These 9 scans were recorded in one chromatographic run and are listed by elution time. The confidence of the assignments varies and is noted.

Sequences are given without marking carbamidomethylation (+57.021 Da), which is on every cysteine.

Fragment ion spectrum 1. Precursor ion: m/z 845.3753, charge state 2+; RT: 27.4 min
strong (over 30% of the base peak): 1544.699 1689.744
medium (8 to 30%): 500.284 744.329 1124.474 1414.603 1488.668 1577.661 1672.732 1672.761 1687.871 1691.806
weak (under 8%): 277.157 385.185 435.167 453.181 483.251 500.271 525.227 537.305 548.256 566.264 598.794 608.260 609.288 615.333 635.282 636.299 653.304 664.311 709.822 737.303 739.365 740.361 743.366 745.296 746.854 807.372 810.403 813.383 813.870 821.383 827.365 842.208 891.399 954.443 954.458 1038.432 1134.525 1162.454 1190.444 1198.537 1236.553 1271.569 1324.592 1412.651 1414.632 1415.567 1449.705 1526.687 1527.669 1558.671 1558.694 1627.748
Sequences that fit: {"MAYSLSM[Oxidation]M[Oxidation]ENPQQK": 0.99}
Annotation: b4-H2O at 435.167 | b4 at 453.181 | y4 at 500.284 | b5-H2O at 548.256 | b5 at 566.264 | b6-H2O at 635.282 | b6 at 653.304 | y6 at 743.366 | y12²⁺ at 744.329 | y9 at 1124.474 | a10 at 1162.454 | b10 at 1190.444 | y11 at 1324.592 | b12 at 1415.567 | y13 at 1558.694

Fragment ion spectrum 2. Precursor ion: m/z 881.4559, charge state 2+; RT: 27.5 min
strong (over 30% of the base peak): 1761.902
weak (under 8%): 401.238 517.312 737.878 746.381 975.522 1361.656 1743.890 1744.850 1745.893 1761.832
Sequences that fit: {"SSIIEQETKNDQITR": 0.90}
Annotation: b4 at 401.238 | y4 at 517.312 | y12²⁺ at 737.878 | y6 at 746.381 | y8 at 975.522 | y11 at 1361.656 | precursor at 1761.902

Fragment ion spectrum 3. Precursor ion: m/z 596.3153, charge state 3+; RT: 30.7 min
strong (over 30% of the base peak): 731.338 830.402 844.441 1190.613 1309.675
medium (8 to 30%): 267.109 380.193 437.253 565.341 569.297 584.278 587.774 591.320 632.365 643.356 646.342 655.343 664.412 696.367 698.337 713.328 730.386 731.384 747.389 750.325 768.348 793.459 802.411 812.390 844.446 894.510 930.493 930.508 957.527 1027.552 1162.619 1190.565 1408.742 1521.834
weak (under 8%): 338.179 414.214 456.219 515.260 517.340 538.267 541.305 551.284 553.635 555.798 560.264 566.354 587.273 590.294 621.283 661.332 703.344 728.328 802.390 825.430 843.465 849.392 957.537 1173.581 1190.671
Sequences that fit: {"HYITSEVLPDDKIEK": 0.99}
Annotation: b3 at 414.214 | b4 at 515.260 | y4 at 517.340 | internal PDDKI at 569.297 | b5-H2O at 584.278 | y5 at 632.365 | internal PDDKIE at 698.337 | a6 at 703.344 | b6-H2O at 713.328 | b6 at 731.338 | y6 at 747.389 | a7 at 802.411 | b7-H2O at 812.390 | y14²⁺ at 825.430 | b7 at 830.402 | y7 at 844.441 | y8 at 957.527
Likely interfering peptide: EHLVEATNTEVKVYR [z=3] - b2 at 267.109 | b3 at 380.193 | y3 at 437.253 | y5 at 664.412 | y6 at 793.459 | y7 at 894.510 | y11 at 1309.675 | y12 at 1408.742 | y13 at 1521.834

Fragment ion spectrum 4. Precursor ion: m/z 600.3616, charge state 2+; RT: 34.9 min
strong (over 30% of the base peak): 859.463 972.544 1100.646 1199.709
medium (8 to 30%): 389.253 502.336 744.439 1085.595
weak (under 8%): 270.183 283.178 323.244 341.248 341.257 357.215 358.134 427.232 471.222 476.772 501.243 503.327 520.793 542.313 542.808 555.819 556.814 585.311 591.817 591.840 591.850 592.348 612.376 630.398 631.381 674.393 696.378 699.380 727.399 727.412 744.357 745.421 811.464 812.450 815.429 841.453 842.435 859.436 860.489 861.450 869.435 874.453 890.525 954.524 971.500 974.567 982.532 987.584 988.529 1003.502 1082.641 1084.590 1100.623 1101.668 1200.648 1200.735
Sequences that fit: {"VKIDNQIITR": 0.99}
Annotation: b3-H2O at 323.244 | b3 at 341.257 | internal KID at 357.215 | internal DNQ at 358.134 | y3 at 389.253 | internal IDNQ at 471.222 | y4 at 502.336 | y9-NH3²⁺ at 542.313 | precursor-NH3²⁺ at 591.850 | precursor-NH3²⁺+i at 592.348 | y5-H2O at 612.376 | y5 at 630.398 | y6-NH3 at 727.412 | y6 at 744.439 | b7 at 811.464 | y7-H2O at 841.453 | y7-NH3 at 842.435 | y7 at 859.463 | y8 at 972.544 | y9-H2O at 1082.641 | y9 at 1100.646 | precursor at 1199.709

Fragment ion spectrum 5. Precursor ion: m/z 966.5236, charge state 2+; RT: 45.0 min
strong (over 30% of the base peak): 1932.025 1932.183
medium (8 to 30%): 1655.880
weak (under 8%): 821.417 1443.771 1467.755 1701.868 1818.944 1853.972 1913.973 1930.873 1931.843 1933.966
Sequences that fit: {"IYPNPAKDVIVISSMER": 0.60}
Annotation: y7 at 821.417 | y15 at 1655.880 | y16 at 1818.944 | precursor at 1932.025

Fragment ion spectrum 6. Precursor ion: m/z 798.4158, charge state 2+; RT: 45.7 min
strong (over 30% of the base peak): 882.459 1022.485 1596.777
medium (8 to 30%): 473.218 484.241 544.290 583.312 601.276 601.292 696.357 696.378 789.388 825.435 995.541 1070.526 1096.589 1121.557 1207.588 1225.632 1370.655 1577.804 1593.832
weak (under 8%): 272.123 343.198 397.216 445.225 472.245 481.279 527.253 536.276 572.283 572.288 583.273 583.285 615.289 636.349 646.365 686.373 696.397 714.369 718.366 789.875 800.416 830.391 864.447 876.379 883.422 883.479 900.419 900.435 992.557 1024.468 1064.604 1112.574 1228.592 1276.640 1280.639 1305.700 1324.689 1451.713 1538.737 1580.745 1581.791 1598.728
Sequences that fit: {"AAEVETLGELVSYSK": 0.99}
Annotation: b3 at 272.123 | y3 at 397.216 | y4 at 484.241 | b6-H2O at 583.273 | y5 at 583.312 | b6 at 601.276 | a7 at 686.373 | b7-H2O at 696.357 | y6 at 696.397 | b7 at 714.369 | y13-H2O²⁺ at 718.366 | y7 at 825.435 | y8-H2O at 864.447 | y8 at 882.459 | b9 at 900.435 | y9 at 995.541 | y10 at 1096.589 | b11 at 1112.574 | y11 at 1225.632 | y12 at 1324.689

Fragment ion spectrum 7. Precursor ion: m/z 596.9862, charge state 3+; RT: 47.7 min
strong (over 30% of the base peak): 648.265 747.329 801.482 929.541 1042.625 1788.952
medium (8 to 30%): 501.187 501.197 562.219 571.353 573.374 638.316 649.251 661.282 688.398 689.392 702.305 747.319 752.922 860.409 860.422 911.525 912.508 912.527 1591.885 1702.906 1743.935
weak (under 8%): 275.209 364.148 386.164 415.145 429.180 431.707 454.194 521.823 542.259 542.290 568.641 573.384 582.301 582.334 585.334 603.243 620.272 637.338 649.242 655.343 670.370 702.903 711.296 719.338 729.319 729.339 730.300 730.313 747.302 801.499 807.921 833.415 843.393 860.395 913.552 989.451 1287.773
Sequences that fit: {"GNSIIDM[Oxidation]LKIRGGWGR": 0.60}
Annotation: y9²⁺ at 521.823 | b10-H2O²⁺ at 542.290 | a7 at 719.338 | b7-H2O at 729.319 | b7-NH3 at 730.313 | b7 at 747.329 | b15²⁺ at 807.921 | b8-NH3 at 843.393 | b8 at 860.422 | y8-NH3 at 912.508 | y8 at 929.541 | y9 at 1042.625 | precursor at 1788.952

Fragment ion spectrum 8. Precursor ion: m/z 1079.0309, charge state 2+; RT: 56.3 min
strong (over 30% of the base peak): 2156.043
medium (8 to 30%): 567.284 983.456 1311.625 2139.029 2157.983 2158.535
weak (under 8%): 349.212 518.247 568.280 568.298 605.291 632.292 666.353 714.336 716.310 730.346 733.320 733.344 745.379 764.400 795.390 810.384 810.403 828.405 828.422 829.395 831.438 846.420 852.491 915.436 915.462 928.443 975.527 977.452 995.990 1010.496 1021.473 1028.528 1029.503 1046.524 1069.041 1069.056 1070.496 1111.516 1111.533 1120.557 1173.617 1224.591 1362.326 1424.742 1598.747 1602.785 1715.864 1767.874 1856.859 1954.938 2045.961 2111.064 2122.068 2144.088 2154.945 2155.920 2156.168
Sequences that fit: {"TTVTDNTLSLQGMEVSMTTK": 0.99}
Annotation: y3 at 349.212 | b5 at 518.247 | y5 at 567.284 | b6 at 632.292 | y6 at 666.353 | b7-NH3 at 716.310 | b7 at 733.344 | y7 at 795.390 | b8-H2O at 828.405 | b8-NH3 at 829.395 | b8 at 846.420 | b9-H2O at 915.436 | y17²⁺ at 928.443 | y9 at 983.456 | b10-H2O at 1028.528 | b10-NH3 at 1029.503 | b10 at 1046.524 | precursor-NH3²⁺ at 1070.496 | y10 at 1111.516 | y11 at 1224.591 | y12 at 1311.625 | y18 at 1954.938

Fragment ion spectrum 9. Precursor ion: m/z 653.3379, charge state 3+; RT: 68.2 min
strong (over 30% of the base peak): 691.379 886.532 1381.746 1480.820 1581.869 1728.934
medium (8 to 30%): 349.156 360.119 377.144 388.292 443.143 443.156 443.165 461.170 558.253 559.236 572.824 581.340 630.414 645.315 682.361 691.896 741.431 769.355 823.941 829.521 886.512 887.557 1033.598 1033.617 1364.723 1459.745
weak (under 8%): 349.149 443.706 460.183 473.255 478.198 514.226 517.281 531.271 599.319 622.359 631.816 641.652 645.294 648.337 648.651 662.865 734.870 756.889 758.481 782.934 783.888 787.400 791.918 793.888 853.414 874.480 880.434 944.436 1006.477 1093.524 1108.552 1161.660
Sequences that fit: {"DNFTVGYQFGAQLEIKK": 0.99}
Annotation: a3 at 349.149 | b3-NH3 at 360.119 | b3 at 377.144 | y3 at 388.292 | b4-H2O at 460.183 | b4-NH3 at 461.170 | b4 at 478.198 | y10-NH3²⁺ at 572.824 | y10²⁺ at 581.340 | y5 at 630.414 | y11²⁺ at 662.865 | y12-H2O²⁺ at 682.361 | y12²⁺ at 691.379 | y6 at 758.481 | y14-NH3²⁺ at 782.934 | y7 at 829.521 | y8 at 886.532 | y9 at 1033.598 | y10 at 1161.660 | y12-NH3 at 1364.723 | y12 at 1381.746 | y13 at 1480.820 | y14 at 1581.869 | y15 at 1728.934

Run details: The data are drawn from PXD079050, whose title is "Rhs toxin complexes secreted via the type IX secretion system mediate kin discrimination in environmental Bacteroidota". Sample from Chryseobacterium nematophagum. Cleaved with trypsin. Instrument of acquisition: timsTOF HT.